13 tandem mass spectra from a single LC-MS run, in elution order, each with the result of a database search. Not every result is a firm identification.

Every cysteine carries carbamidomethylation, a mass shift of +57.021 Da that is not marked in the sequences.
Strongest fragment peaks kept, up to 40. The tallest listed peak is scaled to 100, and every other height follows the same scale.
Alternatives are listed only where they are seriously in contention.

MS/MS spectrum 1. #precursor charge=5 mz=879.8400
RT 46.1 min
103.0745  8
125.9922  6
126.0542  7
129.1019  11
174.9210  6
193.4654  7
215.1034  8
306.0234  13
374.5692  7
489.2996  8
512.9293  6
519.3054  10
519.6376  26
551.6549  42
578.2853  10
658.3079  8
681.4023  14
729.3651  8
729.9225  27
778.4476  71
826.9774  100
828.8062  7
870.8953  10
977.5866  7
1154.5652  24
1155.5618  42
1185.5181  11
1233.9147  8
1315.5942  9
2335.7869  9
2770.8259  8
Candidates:
1) QTTNFENPIYAQM[Oxidation]ENEQKESVAATPPPSPSLPAKPKPPSR isolated at M+2 [very low, 15%]
2) QTTN[Deamidated]FENPIYAQM[Oxidation]ENEQKESVAATPPPSPSLPAKPKPPSR isolated at M+1 [very low, 10%]
3) QTTNFEN[Deamidated]PIYAQM[Oxidation]ENEQKESVAATPPPSPSLPAKPKPPSR isolated at M+1 [very low, 10%]
4) QTTNFENPIYAQM[Oxidation]EN[Deamidated]EQKESVAATPPPSPSLPAKPKPPSR isolated at M+1 [very low, 10%]
The 1 Da shift has two readings: isotope or deamidation.
Labelled peaks for the first candidate: 826.98: y16^2+; 778.45: y15^2+; 551.65: y16^3+; 729.92: y14^2+; 519.64: y15^3+ iso1; 681.40: y6; 519.31: y15^3+; 489.30: y9^2+; 977.59: y9

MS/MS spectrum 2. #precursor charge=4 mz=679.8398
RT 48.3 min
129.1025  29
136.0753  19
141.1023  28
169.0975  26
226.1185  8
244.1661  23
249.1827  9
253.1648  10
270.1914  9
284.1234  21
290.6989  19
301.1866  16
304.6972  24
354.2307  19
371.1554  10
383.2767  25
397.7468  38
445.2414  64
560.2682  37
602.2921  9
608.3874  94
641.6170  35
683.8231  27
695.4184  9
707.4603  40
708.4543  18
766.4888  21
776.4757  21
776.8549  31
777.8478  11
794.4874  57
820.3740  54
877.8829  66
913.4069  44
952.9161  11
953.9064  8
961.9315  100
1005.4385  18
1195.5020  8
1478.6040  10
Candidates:
1) LRLPQVSPADSGEYVCRVEN[Deamidated]GSGPK [very high, 99%]
Monoisotopic mass: 2715.3286 Da
Precursor error: +0.5 ppm
Bond coverage: 15 of 24
Labelled peaks: 961.93: y18^2+; 608.39: b5; 877.88: y16^2+; 445.24: y5; 794.49: b7; 820.37: y15^2+; 913.41: y17^2+; 707.46: b6; 397.75: b7^2+; 560.27: y6; 641.62: y18^3+; 776.85: y14^2+; 129.10: y1-H2O; 141.10: int PA-CO; 683.82: y12^2+; 169.10: int PA; 383.28: b3; 304.70: b5^2+; 244.17: y2; 776.48: b7-H2O; 766.49: a7; 284.12: int PAD; 354.23: b6^2+; 136.08: immonium Y; 1005.44: y19^2+; 301.19: y3; 952.92: y18-H2O^2+; 371.16: int SPAD; 253.16: b2-NH3; 602.29: y11^2+; 270.19: b2; 226.12: int PQ

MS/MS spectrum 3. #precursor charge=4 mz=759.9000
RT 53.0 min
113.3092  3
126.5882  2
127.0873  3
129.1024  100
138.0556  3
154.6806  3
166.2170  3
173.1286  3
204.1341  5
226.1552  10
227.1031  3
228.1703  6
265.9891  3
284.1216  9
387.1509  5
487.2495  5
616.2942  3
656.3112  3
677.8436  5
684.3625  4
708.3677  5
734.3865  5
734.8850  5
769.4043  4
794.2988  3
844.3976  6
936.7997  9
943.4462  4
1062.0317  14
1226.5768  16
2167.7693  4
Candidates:
1) KATGHSPLELVGHLEGMPFVMDLPFWK [very low, 30%]
2) KPAQEGGKGGSEKPKRPVSAM[Oxidation]FIFSEEK isolated at M+1 [very low, 5%]
Another sequence also explains some of the peaks.
Labelled peaks for the first candidate: 129.10: y1-H2O; 943.45: y16-H2O^2+; 616.29: y15^3+

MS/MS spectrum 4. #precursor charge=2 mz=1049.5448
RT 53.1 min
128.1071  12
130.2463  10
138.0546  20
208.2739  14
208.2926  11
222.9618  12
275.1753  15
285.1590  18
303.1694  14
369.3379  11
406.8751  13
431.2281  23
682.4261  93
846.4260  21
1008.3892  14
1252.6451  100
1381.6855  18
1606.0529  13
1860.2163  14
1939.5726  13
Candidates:
1) [Acetyl]-IFQASKEPENTEPPTVIR [very low, 35%]
Labelled peaks: 1252.65: y11; 682.43: y6; 431.23: b3; 846.43: b7; 285.16: b2-H2O; 1381.69: y12; 275.18: a2; 303.17: b2; 128.11: a1

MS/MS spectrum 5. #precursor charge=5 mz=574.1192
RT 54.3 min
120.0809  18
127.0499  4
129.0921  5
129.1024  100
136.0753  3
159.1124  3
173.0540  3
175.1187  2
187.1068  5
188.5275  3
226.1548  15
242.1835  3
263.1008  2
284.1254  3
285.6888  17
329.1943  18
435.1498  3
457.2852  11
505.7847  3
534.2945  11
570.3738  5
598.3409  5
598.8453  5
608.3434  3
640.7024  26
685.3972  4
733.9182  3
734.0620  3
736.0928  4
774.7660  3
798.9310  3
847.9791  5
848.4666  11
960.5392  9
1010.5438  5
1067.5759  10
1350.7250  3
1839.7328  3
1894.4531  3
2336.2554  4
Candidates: unassigned

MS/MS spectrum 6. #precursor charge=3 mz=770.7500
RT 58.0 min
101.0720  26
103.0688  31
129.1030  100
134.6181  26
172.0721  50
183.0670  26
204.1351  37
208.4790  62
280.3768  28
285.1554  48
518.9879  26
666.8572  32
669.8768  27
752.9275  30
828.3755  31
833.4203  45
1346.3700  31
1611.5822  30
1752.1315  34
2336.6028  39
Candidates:
1) GNLVFLTGSAQNIEFRTGSLGK isolated at M+1 [low, 60%]
Labelled peaks: 129.10: y1-H2O; 172.07: b2; 285.16: b3; 833.42: y16^2+; 204.14: y2; 666.86: y12-NH3^2+; 101.07: immonium Q

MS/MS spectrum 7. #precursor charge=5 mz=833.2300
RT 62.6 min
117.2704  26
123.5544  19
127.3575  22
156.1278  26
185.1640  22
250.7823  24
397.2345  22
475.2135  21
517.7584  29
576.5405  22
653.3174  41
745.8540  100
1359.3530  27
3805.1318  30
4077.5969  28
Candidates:
1) RQQHEQLNEAAQGILTGPGDVSLSTSQVQKELQSINQK isolated at M+2 [very low, 20%]
2) RQQHEQLNEAAQGILTGPGDVSLSTSQVQKELQSIN[Deamidated]QK isolated at M+1 [very low, 15%]
3) RQQHEQLNEAAQGILTGPGDVSLSTSQVQKELQSINQ[Deamidated]K isolated at M+1 [very low, 5%]
4) RQQHEQLNEAAQGILTGPGDVSLSTSQ[Deamidated]VQKELQSINQK isolated at M+1 [very low, 5%]
The 1 Da shift has two readings: isotope or deamidation.
Labelled peaks for the first candidate: 745.85: b13^2+; 653.32: b11^2+; 517.76: b8^2+

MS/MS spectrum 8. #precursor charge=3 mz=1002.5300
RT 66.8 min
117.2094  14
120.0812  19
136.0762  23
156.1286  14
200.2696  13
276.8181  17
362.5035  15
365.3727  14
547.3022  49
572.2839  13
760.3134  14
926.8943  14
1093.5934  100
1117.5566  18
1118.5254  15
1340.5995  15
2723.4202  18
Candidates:
1) DGGYEKSPLLGIFYGSNLPPTIISHSNK isolated at M+1 [low, 55%]
Labelled peaks: 1093.59: y10; 547.30: y10^2+; 136.08: immonium Y; 120.08: immonium F; 1117.56: b11; 572.28: y5

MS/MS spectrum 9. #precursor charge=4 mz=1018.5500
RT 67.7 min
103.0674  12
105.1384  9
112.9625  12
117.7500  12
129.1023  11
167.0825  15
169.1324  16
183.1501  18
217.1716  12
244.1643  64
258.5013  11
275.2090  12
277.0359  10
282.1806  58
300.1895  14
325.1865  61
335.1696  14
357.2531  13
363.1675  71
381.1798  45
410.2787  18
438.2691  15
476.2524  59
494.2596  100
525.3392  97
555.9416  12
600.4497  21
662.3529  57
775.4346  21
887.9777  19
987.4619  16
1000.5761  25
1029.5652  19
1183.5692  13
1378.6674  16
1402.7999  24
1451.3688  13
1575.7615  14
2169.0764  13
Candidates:
1) IYDPNNNRYEVPVPLNIPSVPSSTPEGQLYDVLIKK isolated at M+2 [low, 45%]
2) IYDPNNNRYEVPVPLN[Deamidated]IPSVPSSTPEGQLYDVLIKK isolated at M+1 [very low, 5%]
The 1 Da shift has two readings: isotope or deamidation.
Labelled peaks for the first candidate: 1402.80: y12; 600.45: y5; 1029.57: y19^2+; 887.98: y16^2+; 987.46: b8; 275.21: y2; 129.10: y1-H2O

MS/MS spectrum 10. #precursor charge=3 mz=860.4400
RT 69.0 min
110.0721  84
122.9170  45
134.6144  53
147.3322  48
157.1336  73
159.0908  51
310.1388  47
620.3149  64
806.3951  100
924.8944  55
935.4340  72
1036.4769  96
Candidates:
1) AITVHPEKGYLFWTEWGQYPR isolated at M+1 [low, 60%]
Labelled peaks: 806.40: y6; 1036.48: y8; 110.07: immonium H; 157.13: a2; 935.43: y7; 620.31: y5; 159.09: immonium W

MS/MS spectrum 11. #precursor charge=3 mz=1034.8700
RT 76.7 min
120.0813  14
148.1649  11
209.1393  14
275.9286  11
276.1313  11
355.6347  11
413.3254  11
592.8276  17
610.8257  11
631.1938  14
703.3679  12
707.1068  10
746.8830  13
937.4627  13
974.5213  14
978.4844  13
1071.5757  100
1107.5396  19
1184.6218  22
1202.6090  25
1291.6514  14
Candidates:
1) YINRFQDAVLANSFFIMPATVADATAVR isolated at M+1 [high, 85%]
Monoisotopic mass: 3100.5804 Da
Bond coverage: 8 of 27
Labelled peaks: 1071.58: y11; 1202.61: y12; 1184.62: y12-H2O; 1107.54: b9; 974.52: y10; 120.08: immonium F; 937.46: b7; 746.88: b13^2+; 703.37: y7; 610.83: b10^2+; 276.13: int FQ

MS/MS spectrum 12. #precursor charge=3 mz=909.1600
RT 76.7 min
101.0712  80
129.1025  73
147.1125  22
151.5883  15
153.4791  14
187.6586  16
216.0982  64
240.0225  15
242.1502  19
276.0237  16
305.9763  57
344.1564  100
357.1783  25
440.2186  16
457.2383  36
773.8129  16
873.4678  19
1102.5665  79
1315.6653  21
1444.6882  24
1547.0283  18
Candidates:
1) TNQLLQDIKLLENVTQEQNELLK isolated at M+1 [low, 50%]
2) TNQLLQDIKLLEN[Deamidated]VTQEQNELLK [very low, 20%]
3) TNQLLQ[Deamidated]DIKLLENVTQEQNELLK [very low, 15%]
The 1 Da shift has two readings: isotope or deamidation.
Labelled peaks for the first candidate: 344.16: b3; 101.07: immonium Q; 1102.57: y9; 129.10: y1-H2O; 216.10: b2; 457.24: b4; 357.18: int LQD; 147.11: y1; 1315.67: y11; 242.15: int QL; 873.47: y7; 440.22: b4-NH3

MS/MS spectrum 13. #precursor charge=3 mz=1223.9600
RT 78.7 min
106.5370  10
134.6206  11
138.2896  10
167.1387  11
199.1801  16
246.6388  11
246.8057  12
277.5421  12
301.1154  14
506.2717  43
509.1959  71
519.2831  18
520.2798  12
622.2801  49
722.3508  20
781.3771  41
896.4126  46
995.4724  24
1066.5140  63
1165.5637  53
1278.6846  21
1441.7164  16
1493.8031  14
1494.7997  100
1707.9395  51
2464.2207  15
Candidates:
1) IIADSVTSQVHNIYSLVENGSYIVAVDFDSISGR isolated at M+1 [low, 40%]
2) IIADSVTSQVHNIYSLVEN[Deamidated]GSYIVAVDFDSISGR [very low, 15%]
The 1 Da shift has two readings: isotope or deamidation.
Labelled peaks for the first candidate: 1066.51: y10; 1165.56: y11; 896.41: y8; 781.38: y7; 995.47: y9; 1278.68: y12; 519.28: y5; 199.18: a2; 1441.72: y13

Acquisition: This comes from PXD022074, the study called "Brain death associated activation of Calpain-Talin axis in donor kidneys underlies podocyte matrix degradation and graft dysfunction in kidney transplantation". Organism: Homo sapiens. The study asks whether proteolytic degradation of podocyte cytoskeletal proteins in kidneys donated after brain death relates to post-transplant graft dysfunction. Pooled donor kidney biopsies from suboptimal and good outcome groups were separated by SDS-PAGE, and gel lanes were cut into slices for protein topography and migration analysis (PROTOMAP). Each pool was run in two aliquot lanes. Conditions of this sample: run type: fraction series; material: kidney cortex biopsy, pooled; fraction: gel slice 01. Cleavage enzyme: trypsin. The instrument used was Q Exactive HF.